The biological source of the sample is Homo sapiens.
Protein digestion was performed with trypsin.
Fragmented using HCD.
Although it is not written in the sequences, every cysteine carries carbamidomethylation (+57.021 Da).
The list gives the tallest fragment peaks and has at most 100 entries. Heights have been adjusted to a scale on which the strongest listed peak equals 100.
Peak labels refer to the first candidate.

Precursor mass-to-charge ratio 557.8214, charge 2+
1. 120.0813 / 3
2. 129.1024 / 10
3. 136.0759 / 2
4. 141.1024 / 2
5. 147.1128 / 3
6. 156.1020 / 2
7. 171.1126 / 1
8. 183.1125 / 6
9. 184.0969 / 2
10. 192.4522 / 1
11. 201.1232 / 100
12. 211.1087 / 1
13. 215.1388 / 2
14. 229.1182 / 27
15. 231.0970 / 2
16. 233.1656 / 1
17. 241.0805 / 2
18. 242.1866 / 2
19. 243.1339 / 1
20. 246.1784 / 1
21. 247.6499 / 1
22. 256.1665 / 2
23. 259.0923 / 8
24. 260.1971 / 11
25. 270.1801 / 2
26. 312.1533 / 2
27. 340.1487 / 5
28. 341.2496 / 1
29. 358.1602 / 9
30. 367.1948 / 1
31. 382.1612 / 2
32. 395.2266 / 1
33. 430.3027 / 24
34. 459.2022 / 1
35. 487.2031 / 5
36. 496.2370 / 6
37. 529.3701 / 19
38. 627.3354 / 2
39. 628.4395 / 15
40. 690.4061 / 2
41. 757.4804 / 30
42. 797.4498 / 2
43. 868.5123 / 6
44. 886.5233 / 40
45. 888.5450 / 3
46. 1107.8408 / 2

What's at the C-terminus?
K, that is, lysine.

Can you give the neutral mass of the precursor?
Evaluating 2 × (m/z − 1.00728) gives 1113.628 Da.

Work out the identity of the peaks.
{"y1 +K": 147.11, "y2 +L": 260.20, "y4 +GL": 430.30, "y5 +V": 529.37, "y6 +V": 628.44, "y7 +E": 757.48, "y8 +E": 886.52, "b2 +DL": 229.12, "b3 +E": 358.16, "b4 +E": 487.20, "y1-H2O": 129.10, "y2-H2O": 242.19, "y8-H2O": 868.51, "b2-H2O": 211.11, "b3-H2O": 340.15, "a2": 201.12, "internal GL": 171.11, "internal LE-CO": 215.14, "internal EE-CO": 231.10, "internal EE-H2O": 241.08, "internal LE": 243.13, "internal VVG": 256.17, "internal EE": 259.09, "internal VGL": 270.18}

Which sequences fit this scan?
DLEEVVGLLK
Match probability: 99%

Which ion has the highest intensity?
m/z 201.1232 = a2; the first 2 residues (DL), charge 1+, minus CO.